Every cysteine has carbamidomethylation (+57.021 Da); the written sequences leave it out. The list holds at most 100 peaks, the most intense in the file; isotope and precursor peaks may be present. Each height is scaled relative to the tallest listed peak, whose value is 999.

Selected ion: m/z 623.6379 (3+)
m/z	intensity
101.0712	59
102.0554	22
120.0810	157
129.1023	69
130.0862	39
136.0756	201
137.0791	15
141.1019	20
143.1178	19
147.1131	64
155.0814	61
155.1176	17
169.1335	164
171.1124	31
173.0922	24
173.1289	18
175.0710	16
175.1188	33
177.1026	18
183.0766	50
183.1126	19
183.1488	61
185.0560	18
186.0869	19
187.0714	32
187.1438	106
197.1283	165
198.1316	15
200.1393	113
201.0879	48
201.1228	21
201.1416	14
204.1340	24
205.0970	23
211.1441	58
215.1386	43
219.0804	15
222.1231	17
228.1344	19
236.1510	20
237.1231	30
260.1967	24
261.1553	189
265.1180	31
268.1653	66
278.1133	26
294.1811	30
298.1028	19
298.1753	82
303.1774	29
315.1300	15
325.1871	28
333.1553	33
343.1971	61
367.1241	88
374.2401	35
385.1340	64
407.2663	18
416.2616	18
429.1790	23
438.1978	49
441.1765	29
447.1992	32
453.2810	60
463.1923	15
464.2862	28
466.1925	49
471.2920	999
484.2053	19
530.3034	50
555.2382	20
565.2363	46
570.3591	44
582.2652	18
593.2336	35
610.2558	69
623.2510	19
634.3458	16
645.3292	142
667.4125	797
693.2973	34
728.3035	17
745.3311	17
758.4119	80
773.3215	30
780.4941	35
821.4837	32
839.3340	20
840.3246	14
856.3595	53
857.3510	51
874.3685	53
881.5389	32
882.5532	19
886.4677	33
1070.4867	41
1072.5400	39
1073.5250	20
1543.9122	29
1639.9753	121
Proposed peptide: (-17.03)-QADSVAELGEQIDNLQR
Estimated probability: 0.90
Modified residues: cyclisation to pyroglutamate on the N-terminus; Elemental formula: C77H125N23O31; Error: +0.4 ppm; Bonds covered: 13 of 16; Observed mass: 1867.892 Da; Order not fixed by the main ion series: Q1-A2, E7-L8, G9-E10
Ion assignments: 101.0712 imm. Q, 102.0554 imm. E, 155.0814 a2, 175.1188 y1, 183.0766 b2, 298.1028 b3, 303.1774 y2, 367.1241 b4-H2O, 385.1340 b4, 416.2616 y3, 466.1925 b5-H2O, 484.2053 b5, 530.3034 y4, 555.2382 b6, 645.3292 y5, 758.4119 y6, 886.4677 y7, 1072.5400 y9

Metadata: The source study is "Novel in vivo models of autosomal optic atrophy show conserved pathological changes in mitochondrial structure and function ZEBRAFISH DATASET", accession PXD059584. The sample is from Danio rerio. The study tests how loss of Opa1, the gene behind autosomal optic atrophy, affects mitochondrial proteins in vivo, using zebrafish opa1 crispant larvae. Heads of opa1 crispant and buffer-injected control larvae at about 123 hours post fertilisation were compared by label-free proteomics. The sample: material: larval heads. Proteolytic enzyme: trypsin. The data come from Q Exactive. Fragments with a clear isotope pattern were recalculated as singly charged ions.